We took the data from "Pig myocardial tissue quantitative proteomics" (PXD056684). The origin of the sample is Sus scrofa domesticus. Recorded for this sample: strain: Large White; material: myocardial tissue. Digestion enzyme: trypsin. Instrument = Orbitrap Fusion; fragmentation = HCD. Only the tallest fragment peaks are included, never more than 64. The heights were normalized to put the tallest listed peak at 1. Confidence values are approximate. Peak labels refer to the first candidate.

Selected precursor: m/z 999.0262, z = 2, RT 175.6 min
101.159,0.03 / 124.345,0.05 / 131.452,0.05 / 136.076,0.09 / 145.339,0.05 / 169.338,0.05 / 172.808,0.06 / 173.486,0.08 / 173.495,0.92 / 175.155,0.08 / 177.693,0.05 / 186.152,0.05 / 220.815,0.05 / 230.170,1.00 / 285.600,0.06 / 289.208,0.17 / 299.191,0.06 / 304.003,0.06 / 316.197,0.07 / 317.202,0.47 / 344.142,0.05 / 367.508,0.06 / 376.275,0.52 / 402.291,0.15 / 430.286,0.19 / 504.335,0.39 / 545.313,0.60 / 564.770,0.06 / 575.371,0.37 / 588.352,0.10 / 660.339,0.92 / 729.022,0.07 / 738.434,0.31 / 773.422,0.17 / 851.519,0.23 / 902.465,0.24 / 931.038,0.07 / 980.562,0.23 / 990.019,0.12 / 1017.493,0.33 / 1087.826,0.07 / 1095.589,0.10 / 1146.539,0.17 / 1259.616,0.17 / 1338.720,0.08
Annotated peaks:
- 376.28: y1 +K(tmt)
- 504.34: y2 +Q
- 575.37: y3 +A
- 738.43: y4 +Y
- 851.52: y5 +L
- 980.56: y6 +E
- 1095.59: y7 +D
- 317.20: b1 +(tmt)-S
- 430.29: b2 +I
- 545.31: b3 +D
- 660.34: b4 +D
- 773.42: b5 +L
- 902.47: b6 +E
- 1017.49: b7 +D
- 1146.54: b8 +E
- 1259.62: b9 +L
- 289.21: a1
- 402.29: a2
- 990.02: parent-H2O++
- 344.14: int(IDD)
- 136.08: immonium Y
- 230.17: tag ion
ID: (tmt)-SIDDLEDELYAQK(tmt) - 0.99
Modified residues: a TMT 6/10/11-plex tag on the N-terminus and a TMT 6/10/11-plex tag on K13 | Formula: C82[13C]8H143N17[15N]2O31 | Calculated monoisotopic mass: 1996.0406 Da | Precursor mass error: -1.4 ppm | Share of listed intensity explained: 76% | Backbone bonds with an ion: 12 of 12 | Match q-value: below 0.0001 | Observed mass: 1996.038 Da | Order not shown by the fragments: none